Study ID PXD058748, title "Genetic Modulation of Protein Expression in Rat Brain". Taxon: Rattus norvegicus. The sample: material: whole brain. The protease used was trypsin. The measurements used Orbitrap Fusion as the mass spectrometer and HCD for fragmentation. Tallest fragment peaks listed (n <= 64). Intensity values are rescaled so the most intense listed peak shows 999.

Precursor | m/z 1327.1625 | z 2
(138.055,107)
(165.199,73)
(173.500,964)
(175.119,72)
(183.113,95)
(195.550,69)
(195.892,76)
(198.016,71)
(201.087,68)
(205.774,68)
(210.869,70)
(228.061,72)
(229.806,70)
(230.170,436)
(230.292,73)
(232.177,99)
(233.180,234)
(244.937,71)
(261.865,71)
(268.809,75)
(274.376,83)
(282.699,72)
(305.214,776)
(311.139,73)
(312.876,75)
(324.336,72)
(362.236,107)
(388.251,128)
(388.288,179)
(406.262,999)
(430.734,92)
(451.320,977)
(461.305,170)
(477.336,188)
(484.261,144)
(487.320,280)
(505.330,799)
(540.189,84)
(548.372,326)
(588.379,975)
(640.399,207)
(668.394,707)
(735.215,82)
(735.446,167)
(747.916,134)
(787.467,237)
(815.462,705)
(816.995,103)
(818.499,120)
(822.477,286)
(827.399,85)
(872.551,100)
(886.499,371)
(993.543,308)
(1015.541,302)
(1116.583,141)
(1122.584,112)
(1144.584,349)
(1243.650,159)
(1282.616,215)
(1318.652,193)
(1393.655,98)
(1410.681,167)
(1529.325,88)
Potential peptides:
  [TMTpro]-TVYFAEEVQC[Carbamidomethyl]EGNSFHK[TMTpro] (firm)
Modified residues: a TMTpro tag on the N-terminus, carbamidomethylation on C10 and a TMTpro tag on K17
Chemical formula: C106[13C]14H179N25[15N]4O36S
Calculated mass: 2652.3139 Da
Error: -1.3 ppm
Intensity explained: 66%
From protein: Cysteine and glycine-rich protein 1 (Csrp1, P47875)
Location: 16-32
Species: Rattus norvegicus
Residues whose order the peaks leave open: G12-N13
Fragment ions: internal AE 201.087 | tag ion 305.214 | internal YF 311.139 | b1+ 406.262 | y1+ 451.320 | a2+ 477.336 | b2-H2O+ 487.320 | b2+ 505.330 | y2+ 588.379 | a3+ 640.399 | b3+ 668.394 | y3+ 735.446 | a4+ 787.467 | b4+ 815.462 | y4+ 822.477 | b5+ 886.499 | y6+ 993.543 | b6+ 1015.541 | a7+ 1116.583 | y7+ 1122.584 | b7+ 1144.584 | b8+ 1243.650 | y8+ 1282.616 | prec-NH3++ 1318.652 | y9-NH3+ 1393.655 | y9+ 1410.681